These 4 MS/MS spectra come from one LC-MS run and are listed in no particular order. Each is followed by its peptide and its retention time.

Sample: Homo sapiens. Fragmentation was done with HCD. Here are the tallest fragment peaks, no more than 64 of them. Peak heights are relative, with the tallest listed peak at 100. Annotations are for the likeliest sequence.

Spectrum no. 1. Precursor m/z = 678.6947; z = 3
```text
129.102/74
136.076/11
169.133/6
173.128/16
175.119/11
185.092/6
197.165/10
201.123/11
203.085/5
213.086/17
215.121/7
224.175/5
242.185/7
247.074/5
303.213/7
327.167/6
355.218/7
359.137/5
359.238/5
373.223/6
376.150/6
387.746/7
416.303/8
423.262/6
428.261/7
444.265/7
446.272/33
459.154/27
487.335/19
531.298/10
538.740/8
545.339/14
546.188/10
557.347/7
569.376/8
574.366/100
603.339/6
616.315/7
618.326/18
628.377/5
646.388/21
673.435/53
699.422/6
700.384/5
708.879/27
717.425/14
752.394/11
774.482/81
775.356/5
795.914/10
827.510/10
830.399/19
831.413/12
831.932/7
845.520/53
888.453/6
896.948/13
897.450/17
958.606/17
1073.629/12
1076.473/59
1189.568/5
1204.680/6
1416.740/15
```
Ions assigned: [(303.213, "y2"), (416.303, "y3"), (487.335, "y4"), (574.366, "y5"), (673.435, "y6"), (774.482, "y7"), (387.746, "y7 2+"), (845.520, "y8"), (423.262, "y8 2+"), (958.606, "y9"), (1073.629, "y10"), (1204.680, "y11"), (1416.740, "y13"), (708.879, "y13 2+"), (752.394, "y14 2+"), (795.914, "y15 2+"), (896.948, "y17 2+"), (242.185, "b2"), (373.223, "b3"), (444.265, "b4"), (531.298, "b5"), (618.326, "b6"), (830.399, "b8"), (1076.473, "b10"), (538.740, "b10 2+"), (1189.568, "b11"), (129.102, "y1-H2O"), (557.347, "y5-NH3"), (827.510, "y8-H2O"), (224.175, "b2-H2O"), (355.218, "b3-H2O"), (173.128, "internal-TV-CO"), (185.092, "internal-SP"), (201.123, "internal-TV"), (203.085, "internal-MA"), (213.086, "internal-PD"), (247.074, "internal-DM"), (428.261, "internal-SALR"), (459.154, "internal-PDMD"), (897.450, "y17 2+ M+1")]
Ranking:
1) KIMASSPDMDLATVSALRK | 99%
RT (min): 44.7

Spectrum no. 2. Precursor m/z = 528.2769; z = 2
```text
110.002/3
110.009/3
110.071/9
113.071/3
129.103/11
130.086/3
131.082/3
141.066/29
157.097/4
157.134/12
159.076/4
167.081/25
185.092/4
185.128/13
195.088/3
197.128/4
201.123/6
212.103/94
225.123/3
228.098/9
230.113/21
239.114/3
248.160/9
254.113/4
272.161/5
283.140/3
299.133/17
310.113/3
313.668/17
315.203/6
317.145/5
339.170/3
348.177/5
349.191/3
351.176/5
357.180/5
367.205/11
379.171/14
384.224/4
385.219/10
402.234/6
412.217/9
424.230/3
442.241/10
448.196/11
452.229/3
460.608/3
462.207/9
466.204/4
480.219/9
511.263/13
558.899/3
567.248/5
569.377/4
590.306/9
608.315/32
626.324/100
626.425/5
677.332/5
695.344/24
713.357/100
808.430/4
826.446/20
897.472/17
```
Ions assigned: [(248.160, "y2"), (385.219, "y3"), (442.241, "y4"), (626.324, "y6"), (313.668, "y6 2+"), (713.357, "y7"), (357.180, "y7 2+"), (826.446, "y8"), (897.472, "y9"), (159.076, "b2"), (230.113, "b3"), (129.103, "y1-H2O"), (130.086, "y1-NH3"), (367.205, "y3-H2O"), (424.230, "y4-H2O"), (511.263, "y5-H2O"), (608.315, "y6-H2O"), (695.344, "y7-H2O"), (348.177, "y7-H2O 2+"), (808.430, "y8-H2O"), (141.066, "b2-H2O"), (212.103, "b3-H2O"), (412.217, "b5-H2O"), (131.082, "a2"), (157.097, "internal-SP-CO"), (157.134, "internal-AL-CO"), (167.081, "internal-SP-H2O"), (185.092, "internal-SP"), (185.128, "internal-AL"), (195.088, "internal-GH"), (201.123, "internal-LS"), (239.114, "internal-HT"), (272.161, "internal-ALS"), (379.171, "internal-PSGH"), (480.219, "internal-PSGHT"), (110.071, "imm(H)")]
Ranking:
1) GTALSPSGHTK | 99%
RT (min): 35.9

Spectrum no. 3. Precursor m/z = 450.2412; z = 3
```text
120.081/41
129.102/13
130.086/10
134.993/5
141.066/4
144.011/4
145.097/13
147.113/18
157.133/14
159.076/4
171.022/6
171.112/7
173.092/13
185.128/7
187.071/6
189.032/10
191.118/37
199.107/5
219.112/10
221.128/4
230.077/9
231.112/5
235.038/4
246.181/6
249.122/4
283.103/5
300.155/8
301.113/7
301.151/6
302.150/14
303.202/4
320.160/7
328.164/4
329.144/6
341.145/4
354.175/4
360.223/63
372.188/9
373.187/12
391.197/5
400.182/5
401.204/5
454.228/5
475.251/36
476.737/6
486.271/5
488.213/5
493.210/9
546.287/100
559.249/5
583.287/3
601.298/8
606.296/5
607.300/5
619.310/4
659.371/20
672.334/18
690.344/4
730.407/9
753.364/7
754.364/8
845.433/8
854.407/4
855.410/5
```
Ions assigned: [(147.113, "y1"), (246.181, "y2"), (303.202, "y3"), (360.223, "y4"), (475.251, "y5"), (546.287, "y6"), (659.371, "y7"), (730.407, "y8"), (845.433, "y9"), (219.112, "b2"), (320.160, "b3"), (391.197, "b4"), (619.310, "b6"), (690.344, "b7"), (129.102, "y1-H2O"), (130.086, "y1-NH3"), (302.150, "b3-H2O"), (373.187, "b4-H2O"), (486.271, "b5-H2O"), (601.298, "b6-H2O"), (672.334, "b7-H2O"), (191.118, "a2"), (145.097, "internal-TA-CO"), (157.133, "internal-AL-CO"), (159.076, "internal-DA-CO"), (173.092, "internal-TA"), (185.128, "internal-AL"), (187.071, "internal-DA"), (221.128, "internal-FT-CO"), (230.077, "internal-DGG"), (231.112, "internal-FT-H2O"), (249.122, "internal-FT"), (300.155, "internal-ALD"), (301.113, "internal-ADGG"), (329.144, "internal-DGGV"), (401.204, "internal-TALD"), (120.081, "imm(F)")]
Ranking:
1) AFTALDALADGGVK | 99%
RT (min): 52.3

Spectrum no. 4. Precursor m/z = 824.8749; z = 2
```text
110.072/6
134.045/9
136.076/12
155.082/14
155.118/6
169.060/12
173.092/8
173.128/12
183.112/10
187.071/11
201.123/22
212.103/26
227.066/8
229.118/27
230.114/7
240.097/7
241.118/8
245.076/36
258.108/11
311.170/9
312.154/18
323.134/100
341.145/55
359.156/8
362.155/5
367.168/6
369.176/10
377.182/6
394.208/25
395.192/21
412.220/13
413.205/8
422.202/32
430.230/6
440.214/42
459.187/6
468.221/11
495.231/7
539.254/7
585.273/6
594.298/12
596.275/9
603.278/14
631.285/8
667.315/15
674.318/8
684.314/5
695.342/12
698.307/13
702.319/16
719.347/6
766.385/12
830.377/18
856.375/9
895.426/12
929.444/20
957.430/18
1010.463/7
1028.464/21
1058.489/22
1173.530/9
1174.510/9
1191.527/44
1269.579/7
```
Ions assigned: [(134.045, "y1"), (362.155, "y3"), (698.307, "y6"), (856.375, "y8"), (957.430, "y9"), (1028.464, "y10"), (1191.527, "y11"), (187.071, "b2"), (258.108, "b3"), (359.156, "b4"), (245.076, "y2-H2O"), (1010.463, "y10-H2O"), (1174.510, "y11-NH3"), (169.060, "b2-H2O"), (240.097, "b3-H2O"), (341.145, "b4-H2O"), (440.214, "b5-H2O"), (603.278, "b6-H2O"), (674.318, "b7-H2O"), (1269.579, "b13-H2O"), (230.114, "a3"), (110.072, "imm(H)"), (136.076, "imm(Y)")]
Ranking:
1) EGATVYATGTHAQVED | 99%
RT (min): 34.5